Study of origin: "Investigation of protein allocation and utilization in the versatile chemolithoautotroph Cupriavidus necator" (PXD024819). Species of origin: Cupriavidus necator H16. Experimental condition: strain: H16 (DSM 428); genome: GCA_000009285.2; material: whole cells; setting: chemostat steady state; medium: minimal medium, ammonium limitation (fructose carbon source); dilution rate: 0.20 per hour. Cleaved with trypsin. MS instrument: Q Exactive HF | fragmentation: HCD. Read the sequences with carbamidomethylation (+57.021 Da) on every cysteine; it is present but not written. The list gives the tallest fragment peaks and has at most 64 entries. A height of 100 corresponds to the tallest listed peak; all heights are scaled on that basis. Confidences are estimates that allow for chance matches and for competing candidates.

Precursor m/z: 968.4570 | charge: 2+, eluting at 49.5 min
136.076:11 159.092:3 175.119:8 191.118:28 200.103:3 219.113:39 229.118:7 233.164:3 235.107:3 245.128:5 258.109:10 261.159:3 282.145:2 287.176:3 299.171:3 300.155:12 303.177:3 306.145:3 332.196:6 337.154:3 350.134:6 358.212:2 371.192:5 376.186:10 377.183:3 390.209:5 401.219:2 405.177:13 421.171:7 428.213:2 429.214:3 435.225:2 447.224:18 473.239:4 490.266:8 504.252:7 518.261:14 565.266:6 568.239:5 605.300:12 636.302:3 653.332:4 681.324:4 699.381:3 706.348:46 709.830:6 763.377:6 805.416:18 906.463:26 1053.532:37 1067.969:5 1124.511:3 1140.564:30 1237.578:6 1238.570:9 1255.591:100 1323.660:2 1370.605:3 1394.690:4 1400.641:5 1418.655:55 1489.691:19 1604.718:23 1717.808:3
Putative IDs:
1. AFLDAYN[+0.9840]SFTVTTNSQR (secure, 99%)
PTMs: deamidation on N7; Molecular formula: C85H126N22O30; Monoisotopic mass: 1934.9010 Da; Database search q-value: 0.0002
Fragment annotation: [(136.076, "imm(Y)"), (175.119, "y1"), (191.118, "a2"), (219.113, "b2"), (229.118, "internal LD"), (233.164, "internal FL-CO"), (235.107, "internal AY"), (261.159, "internal FL"), (300.155, "internal LDA"), (303.177, "y2"), (332.196, "b3"), (350.134, "internal DAY"), (376.186, "internal FLD"), (390.209, "y3"), (429.214, "b4-H2O"), (435.225, "internal SFTV"), (447.224, "b4"), (490.266, "a5"), (504.252, "y4"), (518.261, "b5"), (605.300, "y5"), (653.332, "a6"), (681.324, "b6"), (706.348, "y6"), (709.830, "y12(2+)"), (805.416, "y7"), (906.463, "y8"), (1053.532, "y9"), (1140.564, "y10"), (1237.578, "y11-H2O"), (1238.570, "y11-NH3"), (1255.591, "y11"), (1400.641, "y12-H2O"), (1418.655, "y12"), (1489.691, "y13"), (1604.718, "y14"), (1717.808, "y15")]